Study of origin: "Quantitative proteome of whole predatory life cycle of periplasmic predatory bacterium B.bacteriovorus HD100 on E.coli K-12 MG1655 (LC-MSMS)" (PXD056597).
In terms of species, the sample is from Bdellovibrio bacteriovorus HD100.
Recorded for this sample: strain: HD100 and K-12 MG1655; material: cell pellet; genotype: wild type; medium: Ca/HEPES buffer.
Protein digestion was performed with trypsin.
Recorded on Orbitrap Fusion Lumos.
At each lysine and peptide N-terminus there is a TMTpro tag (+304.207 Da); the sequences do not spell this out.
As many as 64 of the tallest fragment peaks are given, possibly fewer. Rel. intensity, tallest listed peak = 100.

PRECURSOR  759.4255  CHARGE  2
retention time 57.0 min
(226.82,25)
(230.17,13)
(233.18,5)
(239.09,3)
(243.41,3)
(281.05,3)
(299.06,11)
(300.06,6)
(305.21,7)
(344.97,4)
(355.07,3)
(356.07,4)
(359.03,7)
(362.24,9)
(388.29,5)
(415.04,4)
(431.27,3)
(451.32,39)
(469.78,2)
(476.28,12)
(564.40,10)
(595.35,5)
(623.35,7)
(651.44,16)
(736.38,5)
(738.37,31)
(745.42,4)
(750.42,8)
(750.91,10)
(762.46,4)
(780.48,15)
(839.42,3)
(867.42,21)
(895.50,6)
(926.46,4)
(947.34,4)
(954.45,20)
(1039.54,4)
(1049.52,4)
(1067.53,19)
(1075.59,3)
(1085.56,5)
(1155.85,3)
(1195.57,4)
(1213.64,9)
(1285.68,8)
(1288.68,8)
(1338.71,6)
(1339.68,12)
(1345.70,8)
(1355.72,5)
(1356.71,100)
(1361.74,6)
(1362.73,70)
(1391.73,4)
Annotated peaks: 305.21 is whole tag; 362.24 is b1; 451.32 is y1; 476.28 is b2; 564.40 is y2; 595.35 is a3; 623.35 is b3; 651.44 is y3; 738.37 is b4; 750.42 is precursor-H2O²⁺; 750.91 is precursor-NH3²⁺; 762.46 is y4-H2O; 780.48 is y4; 839.42 is a5; 867.42 is b5; 895.50 is y5; 926.46 is a6; 954.45 is b6; 1039.54 is a7; 1049.52 is b7-H2O; 1067.53 is b7
Candidates, best first:
#1 GNFDESLK (99%)
Elemental formula: C55[13C]14H110N12[15N]4O21
Precursor error: -1.2 ppm
Bonds covered: 7 of 7
Taxon: Bdellovibrio bacteriovorus
Order not shown by the fragments: none